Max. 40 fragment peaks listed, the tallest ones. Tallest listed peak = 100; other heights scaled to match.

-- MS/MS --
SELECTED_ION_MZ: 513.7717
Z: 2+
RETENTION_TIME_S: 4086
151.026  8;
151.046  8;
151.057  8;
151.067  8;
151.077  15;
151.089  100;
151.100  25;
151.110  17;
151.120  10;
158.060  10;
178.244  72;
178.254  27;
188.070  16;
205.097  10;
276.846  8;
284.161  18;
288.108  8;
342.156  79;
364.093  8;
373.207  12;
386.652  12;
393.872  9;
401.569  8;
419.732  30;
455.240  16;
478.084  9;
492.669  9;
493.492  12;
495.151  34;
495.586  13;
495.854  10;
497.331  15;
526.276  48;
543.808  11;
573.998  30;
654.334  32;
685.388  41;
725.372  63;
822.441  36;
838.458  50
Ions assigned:
205.097  y1 +W
342.156  y2 +H
455.240  y3 +L
526.276  y4 +A
654.334  y5 +Q
725.372  y6 +A
838.458  y7 +L
419.732  y7++
373.207  b4
685.388  b7 +QAL
822.441  b8 +H
284.161  b3-H2O
Rank 1: STLAQALHW
Est. probability: 99%
Theoretical neutral mass: 1025.5294 Da | Intensity explained: 46% | Bonds covered: 7 of 8 | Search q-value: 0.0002 | From protein: Lipase maturation factor 2 (LMF2, Q9BU23) | Residues: 617-625 | Organism: Homo sapiens | Order taken from the database: S1-T2

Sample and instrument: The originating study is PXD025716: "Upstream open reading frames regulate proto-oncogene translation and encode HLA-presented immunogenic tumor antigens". Species of origin: Homo sapiens. Conditions of this sample: material: CD34-enriched hematopoietic progenitor cells from mobilized blood; clinical group: benign (no hematological malignancy); extract: HLA class I peptides (W6/32 immunoaffinity); method: nano-LC-MS/MS, Orbitrap Fusion Lumos, CID, positive. These are peptides measured without any protease digest. Fragmentation: CID.